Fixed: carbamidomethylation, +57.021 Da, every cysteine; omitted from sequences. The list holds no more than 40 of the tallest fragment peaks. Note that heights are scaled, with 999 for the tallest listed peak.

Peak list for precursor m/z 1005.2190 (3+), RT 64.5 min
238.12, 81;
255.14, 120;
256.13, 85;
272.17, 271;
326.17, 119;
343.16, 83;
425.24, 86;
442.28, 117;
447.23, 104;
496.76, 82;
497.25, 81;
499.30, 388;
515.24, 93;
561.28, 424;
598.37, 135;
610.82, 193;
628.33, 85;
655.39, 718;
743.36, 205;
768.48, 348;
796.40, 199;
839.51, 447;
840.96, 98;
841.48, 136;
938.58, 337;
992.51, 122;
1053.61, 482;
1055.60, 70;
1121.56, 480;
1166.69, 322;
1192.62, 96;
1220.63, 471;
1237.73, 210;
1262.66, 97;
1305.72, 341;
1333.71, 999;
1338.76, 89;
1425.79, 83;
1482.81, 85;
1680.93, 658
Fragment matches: y_2 272.17 | y_4 442.28 | y_5 499.30 | y_6 598.37 | y_7 655.39 | y_8 768.48 | y_9 839.51 | y_10 938.58 | y_11 1053.61 | y_12 1166.69 | y_13 1237.73 | y_14 1338.76 | y_15 1425.79 | y_18 1680.93 | y_18^2+ 840.96 | b_7 796.40 | b_8^2+ 447.23 | b_9 992.51 | b_9^2+ 496.76 | b_10 1121.56 | b_10^2+ 561.28 | b_11 1220.63 | b_11^2+ 610.82 | b_12 1333.71 | y_2-NH3 255.14 | a_12 1305.72 | int. PTG-H2O 238.12 | int. PTG 256.13 | int. EPV 326.17 | int. PTGS 343.16 | int. PVEV 425.24 | int. ERPN 497.25 | int. PTGSTA 515.24
Potential peptides:
1) LGERPNEPVEVIPTGSTALDVALGVGGLPR, almost certain
Theoretical neutral mass: 3012.6244 Da
Mass error: +3.6 ppm
Matched intensity: 92%
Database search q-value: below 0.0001
Stretches of unproven order: L1-E7, P13-G15, G27-L28, P29-R30

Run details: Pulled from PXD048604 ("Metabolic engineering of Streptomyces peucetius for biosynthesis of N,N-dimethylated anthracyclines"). Source species: Streptomyces peucetius subsp. caesius. The enzyme used for digestion was trypsin. Measured on Q Exactive HF (HCD).